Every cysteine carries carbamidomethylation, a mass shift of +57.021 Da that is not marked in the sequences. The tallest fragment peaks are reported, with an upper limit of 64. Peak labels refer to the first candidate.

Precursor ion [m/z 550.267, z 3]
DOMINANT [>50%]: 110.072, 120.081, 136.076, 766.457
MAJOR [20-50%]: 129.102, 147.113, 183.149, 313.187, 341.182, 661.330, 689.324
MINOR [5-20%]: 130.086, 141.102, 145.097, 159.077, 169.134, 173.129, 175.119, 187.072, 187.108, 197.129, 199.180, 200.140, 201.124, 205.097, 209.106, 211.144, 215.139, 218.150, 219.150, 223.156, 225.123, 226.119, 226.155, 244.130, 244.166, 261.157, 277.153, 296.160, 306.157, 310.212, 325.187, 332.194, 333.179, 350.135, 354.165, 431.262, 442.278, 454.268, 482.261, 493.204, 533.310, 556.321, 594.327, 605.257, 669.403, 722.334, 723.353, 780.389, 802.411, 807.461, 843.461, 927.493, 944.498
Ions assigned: y1 +K at 147.11, y2 +N at 261.16, y3 +A at 332.19, y4 +V at 431.26, y5 +Y at 594.33, y7 +GE at 780.39, b2 +KD at 244.13, b6 at 722.33, y1-H2O at 129.10, y1-NH3 at 130.09, b2-H2O at 226.12, b5-H2O at 605.26, internal GEY at 350.14, imm(F) at 120.08, imm(Y) at 136.08
Assignment: KDEYSVFGEYVANK
Conf.: 0.99
Alternatives: none found
Formula: C75H109N17O25
Monoisotopic mass: 1647.7781 Da
Backbone bonds with an ion: 8 of 13
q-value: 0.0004
Protein match: SFRICE_011904 (LOC118278152, A0A2H1VYK8)

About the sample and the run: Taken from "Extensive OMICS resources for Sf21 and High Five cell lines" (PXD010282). Species in the dataset: Spodoptera frugiperda and Trichoplusia ni. The sample: strain: Sf21; material: cells; extract: tryptic peptides, high pH reversed-phase prefractionated; method: MaxQuant Andromeda peak list, HCD FTMS. Digestion was done with trypsin. Note that fragments of known charge are reported as if singly charged.